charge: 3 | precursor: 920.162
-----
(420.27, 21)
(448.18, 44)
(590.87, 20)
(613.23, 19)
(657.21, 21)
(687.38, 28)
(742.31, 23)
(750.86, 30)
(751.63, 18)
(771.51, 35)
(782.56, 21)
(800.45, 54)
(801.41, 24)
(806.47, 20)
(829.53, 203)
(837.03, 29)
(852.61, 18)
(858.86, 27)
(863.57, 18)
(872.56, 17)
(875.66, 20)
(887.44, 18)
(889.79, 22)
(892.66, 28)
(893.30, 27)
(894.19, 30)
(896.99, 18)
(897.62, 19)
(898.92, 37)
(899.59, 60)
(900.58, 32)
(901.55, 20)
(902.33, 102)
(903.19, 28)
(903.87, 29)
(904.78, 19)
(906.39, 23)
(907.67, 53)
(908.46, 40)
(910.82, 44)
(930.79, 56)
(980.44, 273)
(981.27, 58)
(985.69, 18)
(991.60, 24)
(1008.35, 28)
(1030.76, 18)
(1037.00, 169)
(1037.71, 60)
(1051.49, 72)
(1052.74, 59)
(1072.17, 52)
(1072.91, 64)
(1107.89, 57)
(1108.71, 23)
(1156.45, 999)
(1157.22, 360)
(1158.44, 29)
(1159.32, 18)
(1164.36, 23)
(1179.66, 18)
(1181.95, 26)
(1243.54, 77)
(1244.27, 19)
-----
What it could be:
- SGEC[+71.0371]PAALVGGINLLLKPNTSVQFMK (0.40)
- none of these (0.60)
Interpreted peaks: b4 = 448.18 | b7 = 687.38 | b8 = 800.45 | b8 13C = 801.41 | y23^3 = 829.53 | b9 = 899.59 | b9 13C = 900.58 | y16^2 = 902.33 | y17^2 = 930.79 | y18^2 = 980.44 | y19^2 = 1037.00 | y9 = 1051.49 | y20^2 = 1072.17 | y21^2 = 1107.89 | y22^2 = 1156.45

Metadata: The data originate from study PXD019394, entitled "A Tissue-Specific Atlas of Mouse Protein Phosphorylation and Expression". Sample: Mus musculus. Sample conditions: run type: fraction series; material: brain; extract: whole proteome, in-gel tryptic digest; fraction: 2. Enzyme used for proteolysis: trypsin. Note that the data were acquired on LTQ Orbitrap with CID fragmentation. Expect fragment mass errors of up to 0.5 m/z.